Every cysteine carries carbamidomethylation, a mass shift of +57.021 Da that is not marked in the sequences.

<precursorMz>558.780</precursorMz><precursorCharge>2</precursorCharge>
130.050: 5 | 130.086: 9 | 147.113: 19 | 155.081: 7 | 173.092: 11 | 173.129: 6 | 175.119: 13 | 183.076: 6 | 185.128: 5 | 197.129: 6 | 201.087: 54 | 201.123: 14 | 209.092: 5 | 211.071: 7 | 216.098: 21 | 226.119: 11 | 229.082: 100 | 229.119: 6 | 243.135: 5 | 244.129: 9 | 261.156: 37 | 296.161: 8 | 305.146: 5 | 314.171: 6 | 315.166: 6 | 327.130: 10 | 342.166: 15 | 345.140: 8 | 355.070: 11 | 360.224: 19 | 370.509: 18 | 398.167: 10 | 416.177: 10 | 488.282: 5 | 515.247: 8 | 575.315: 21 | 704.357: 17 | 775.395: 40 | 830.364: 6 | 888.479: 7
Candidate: (ac)-ADIAESQVNK
Match confidence: 99%
Molecular formula: C46H77N13O19 | Order not fixed by the main ion series: A1-D2
Fragment ions:
130.050: 5 unknown | 130.086: 9 y1-NH3 | 147.113: 19 y1 | 155.081: 7 unknown | 173.092: 11 unknown | 173.129: 6 unknown | 175.119: 13 unknown | 183.076: 6 unknown | 185.128: 5 int(IA) | 197.129: 6 unknown | 201.087: 54 a2 | 201.123: 14 int(DI-CO) | 209.092: 5 unknown | 211.071: 7 b2-H2O | 216.098: 21 int(SQ) | 226.119: 11 unknown | 229.082: 100 b2 | 229.119: 6 int(DI) | 243.135: 5 unknown | 244.129: 9 y2-NH3 | 261.156: 37 y2 | 296.161: 8 unknown | 305.146: 5 unknown | 314.171: 6 a3 | 315.166: 6 int(SQV) | 327.130: 10 int(ESQ-H2O) | 342.166: 15 b3 | 345.140: 8 int(ESQ) | 355.070: 11 unknown | 360.224: 19 y3 | 370.509: 18 unknown | 398.167: 10 unknown | 416.177: 10 int(AESQ) | 488.282: 5 y4 | 515.247: 8 unknown | 575.315: 21 y5 | 704.357: 17 y6 | 775.395: 40 y7 | 830.364: 6 unknown | 888.479: 7 y8

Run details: The sample comes from Homo sapiens. Experimental condition: clinical group: histologically normal; time: fetal; material: heart; extract: SDS-PAGE gel protein fractionation; method: gel fractionation, LTQ Orbitrap Velos; fraction: 11. The protein sample was treated with trypsin for digestion. Frag. method: HCD.